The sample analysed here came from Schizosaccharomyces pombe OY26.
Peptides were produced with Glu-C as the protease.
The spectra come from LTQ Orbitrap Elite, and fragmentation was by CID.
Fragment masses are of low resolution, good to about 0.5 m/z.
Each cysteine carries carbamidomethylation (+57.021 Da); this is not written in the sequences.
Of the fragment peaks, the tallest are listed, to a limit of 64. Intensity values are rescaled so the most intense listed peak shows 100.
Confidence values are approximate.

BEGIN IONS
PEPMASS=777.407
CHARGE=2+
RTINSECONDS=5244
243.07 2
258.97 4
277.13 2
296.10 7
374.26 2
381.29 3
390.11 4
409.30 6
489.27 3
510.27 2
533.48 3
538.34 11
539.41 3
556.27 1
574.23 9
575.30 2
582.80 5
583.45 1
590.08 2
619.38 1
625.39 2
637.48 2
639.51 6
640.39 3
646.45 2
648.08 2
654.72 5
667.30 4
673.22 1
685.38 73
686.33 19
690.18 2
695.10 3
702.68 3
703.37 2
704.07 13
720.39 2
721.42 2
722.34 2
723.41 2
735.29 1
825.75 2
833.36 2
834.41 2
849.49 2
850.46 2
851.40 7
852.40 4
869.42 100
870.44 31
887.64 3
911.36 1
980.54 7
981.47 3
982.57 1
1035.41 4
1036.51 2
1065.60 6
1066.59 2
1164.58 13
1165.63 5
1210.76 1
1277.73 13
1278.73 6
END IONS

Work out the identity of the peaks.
[(277.13, "y2"), (390.11, "y3"), (489.27, "y4"), (556.27, "b5-H2O"), (574.23, "b5"), (575.30, "b5 isotope"), (667.30, "y6-H2O"), (685.38, "y6"), (686.33, "y6 isotope"), (704.07, "b13 2+"), (851.40, "b8-H2O"), (869.42, "b8"), (870.44, "b8 isotope"), (980.54, "y9"), (981.47, "y9 isotope"), (1065.60, "b10"), (1066.59, "b10 isotope"), (1164.58, "b11"), (1165.63, "b11 isotope"), (1277.73, "b12"), (1278.73, "b12 isotope")]

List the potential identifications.
- TKNDDPVVPVVIEE (0.99)

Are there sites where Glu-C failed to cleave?
Yes, 1; the enzyme did not cut after E13.

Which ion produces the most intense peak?
The ion at m/z 869.42 is b8, corresponding to the first 8 residues (TKNDDPVV), charge 1+.

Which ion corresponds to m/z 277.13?
Assignment for m/z 277.13: y2, i.e. the last 2 residues (EE), charge 1+.

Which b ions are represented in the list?
b5, b8, b10, b11, b12 and b13.